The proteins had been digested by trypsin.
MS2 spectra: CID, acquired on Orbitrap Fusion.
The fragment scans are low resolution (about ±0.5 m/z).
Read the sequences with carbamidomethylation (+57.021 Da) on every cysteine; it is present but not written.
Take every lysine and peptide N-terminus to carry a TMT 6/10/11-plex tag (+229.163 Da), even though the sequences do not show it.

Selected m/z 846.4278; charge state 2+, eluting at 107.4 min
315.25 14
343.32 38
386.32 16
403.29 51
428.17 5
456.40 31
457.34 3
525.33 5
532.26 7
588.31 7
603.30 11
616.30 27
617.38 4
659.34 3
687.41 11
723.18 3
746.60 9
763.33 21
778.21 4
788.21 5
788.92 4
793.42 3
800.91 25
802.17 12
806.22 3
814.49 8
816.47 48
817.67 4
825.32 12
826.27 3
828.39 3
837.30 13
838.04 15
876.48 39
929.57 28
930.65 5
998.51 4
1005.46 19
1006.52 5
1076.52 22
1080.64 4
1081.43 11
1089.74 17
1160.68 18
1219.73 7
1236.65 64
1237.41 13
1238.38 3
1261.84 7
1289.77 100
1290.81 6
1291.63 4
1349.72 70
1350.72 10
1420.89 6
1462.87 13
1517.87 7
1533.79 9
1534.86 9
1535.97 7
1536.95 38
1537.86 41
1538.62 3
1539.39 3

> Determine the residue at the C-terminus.
Arginine, written R.

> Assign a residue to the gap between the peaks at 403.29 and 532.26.
The gap is 128.97, which matches glutamate (E), residue mass 129.04.

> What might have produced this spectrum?
LICAELCAEPMR, 99%

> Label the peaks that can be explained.
b9 at 1289.77; y11 at 1349.72; y10 at 1236.65; y3 at 403.29; b5 at 816.47; y7 at 876.48; b1 at 343.32; b2 at 456.40; b6 at 929.57; b3 at 616.30; y9 at 1076.52; y6 at 763.33; y8 at 1005.46; b8 at 1160.68; b7 at 1089.74; y3-NH3 at 386.32; a1 at 315.25; precursor-H2O²⁺ at 837.30; b4 at 687.41; y5 at 603.30; y11 iso1 at 1350.72; b11 at 1517.87; a3 at 588.31; y4 at 532.26; b9 iso1 at 1290.81; y8 iso1 at 1006.52; b6 iso1 at 930.65; b3 iso1 at 617.38; b2 iso1 at 457.34